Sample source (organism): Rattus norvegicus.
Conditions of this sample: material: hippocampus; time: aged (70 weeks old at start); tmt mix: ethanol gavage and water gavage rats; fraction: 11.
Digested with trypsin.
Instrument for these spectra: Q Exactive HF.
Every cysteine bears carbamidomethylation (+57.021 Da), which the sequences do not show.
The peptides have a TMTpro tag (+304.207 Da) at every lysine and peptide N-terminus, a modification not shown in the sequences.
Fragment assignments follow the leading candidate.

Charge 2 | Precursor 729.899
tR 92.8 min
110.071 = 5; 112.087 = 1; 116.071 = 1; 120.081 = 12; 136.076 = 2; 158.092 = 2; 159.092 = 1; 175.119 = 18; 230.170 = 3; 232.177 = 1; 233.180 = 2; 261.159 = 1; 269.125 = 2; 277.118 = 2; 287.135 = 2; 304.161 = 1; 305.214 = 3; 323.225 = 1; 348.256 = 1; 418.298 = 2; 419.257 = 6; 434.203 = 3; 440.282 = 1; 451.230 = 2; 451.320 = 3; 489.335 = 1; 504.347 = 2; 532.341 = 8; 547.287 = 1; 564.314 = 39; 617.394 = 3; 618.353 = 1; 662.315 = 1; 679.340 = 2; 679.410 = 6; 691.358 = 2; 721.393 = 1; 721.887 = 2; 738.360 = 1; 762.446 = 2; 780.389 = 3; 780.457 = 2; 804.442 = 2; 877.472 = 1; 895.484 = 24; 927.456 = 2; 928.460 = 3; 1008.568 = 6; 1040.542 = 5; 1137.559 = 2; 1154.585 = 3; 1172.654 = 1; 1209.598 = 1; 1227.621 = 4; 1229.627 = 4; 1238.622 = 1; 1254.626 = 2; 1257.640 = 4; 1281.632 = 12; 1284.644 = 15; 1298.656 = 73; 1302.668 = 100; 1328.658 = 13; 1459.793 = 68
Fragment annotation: [(175.119, "y1"), (304.161, "y2"), (451.230, "y3"), (564.314, "y4"), (679.340, "y5"), (780.389, "y6"), (927.456, "y7"), (1040.542, "y8"), (419.257, "b1"), (532.341, "b2"), (679.410, "b3"), (780.457, "b4"), (895.484, "b5"), (1008.568, "b6"), (158.092, "y1-NH3"), (287.135, "y2-NH3"), (434.203, "y3-NH3"), (547.287, "y4-NH3"), (662.315, "y5-NH3"), (762.446, "b4-H2O"), (877.472, "b5-H2O"), (504.347, "a2"), (112.087, "imm(R-NH3)"), (120.081, "imm(F)"), (305.214, "tag ion")]
Suggested sequence: NLFTDLFER
Chance of being right: 99%
Modifications: only the fixed ones; Chemical formula: C61[13C]7H104N14[15N]2O19; Intensity explained: 31%; Precursor neutral mass: 1457.783 Da; Stretches of unproven order: none